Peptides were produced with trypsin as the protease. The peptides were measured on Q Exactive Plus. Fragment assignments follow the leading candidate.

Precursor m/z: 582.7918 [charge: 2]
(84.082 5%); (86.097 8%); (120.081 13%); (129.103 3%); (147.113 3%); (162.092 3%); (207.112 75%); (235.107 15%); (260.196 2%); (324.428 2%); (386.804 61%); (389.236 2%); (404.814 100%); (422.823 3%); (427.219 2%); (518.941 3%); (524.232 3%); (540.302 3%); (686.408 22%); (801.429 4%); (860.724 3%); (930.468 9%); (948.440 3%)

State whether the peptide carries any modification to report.
No modification to report.

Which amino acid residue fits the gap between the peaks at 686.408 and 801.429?
They sit 115.021 apart, and that matches aspartate (D) (residue mass 115.027).

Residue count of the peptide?
Residues: 10.

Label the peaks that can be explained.
y1 (147.113) | y2 (260.196) | y3 (389.236) | y6 (686.408) | y7 (801.429) | y8 (930.468) | b2 (235.107) | y1-18 (129.103) | a2 (207.112) | int PTVE (427.219) | int PTVEL (540.302) | K-17 immonium (84.082) | L/I immonium (86.097) | F immonium (120.081)

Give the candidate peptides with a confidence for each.
SFEDPTVELK, probability 99%